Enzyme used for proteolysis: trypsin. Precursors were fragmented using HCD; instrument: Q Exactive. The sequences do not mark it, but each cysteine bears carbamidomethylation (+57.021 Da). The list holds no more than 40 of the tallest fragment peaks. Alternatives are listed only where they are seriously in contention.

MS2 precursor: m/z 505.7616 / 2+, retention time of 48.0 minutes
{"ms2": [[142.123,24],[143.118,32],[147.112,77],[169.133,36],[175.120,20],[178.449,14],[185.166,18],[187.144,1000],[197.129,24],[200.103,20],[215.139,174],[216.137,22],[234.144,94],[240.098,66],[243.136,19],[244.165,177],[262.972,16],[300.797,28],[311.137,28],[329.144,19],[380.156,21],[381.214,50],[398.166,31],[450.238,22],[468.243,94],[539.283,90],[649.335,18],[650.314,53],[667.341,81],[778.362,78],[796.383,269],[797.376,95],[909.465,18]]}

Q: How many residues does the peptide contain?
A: Its length is 9 residues.

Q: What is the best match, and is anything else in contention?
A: TLEQASFSK
Estimated probability: 99%

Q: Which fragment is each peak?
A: 147.112 (y1); 187.144 (a2); 197.129 (b2-H2O); 200.103 (internal QA); 215.139 (b2); 216.137 (y2-H2O); 234.144 (y2); 243.136 (internal LE); 311.137 (internal EQA-H2O); 329.144 (internal EQA); 381.214 (y3); 450.238 (y4-H2O); 468.243 (y4); 539.283 (y5); 649.335 (y6-H2O); 650.314 (y6-NH3); 667.341 (y6); 796.383 (y7); 909.465 (y8)

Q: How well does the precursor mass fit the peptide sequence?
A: theoretical_mz=505.7613; error=+0.6 ppm.

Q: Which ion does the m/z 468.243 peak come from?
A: Assignment for m/z 468.243: y4, i.e. the last 4 residues (SFSK), charge 1+.

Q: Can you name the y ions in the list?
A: y1, y2, y3, y4, y5, y6, y7 and y8.

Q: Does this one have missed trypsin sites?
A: Missed cleavages: none.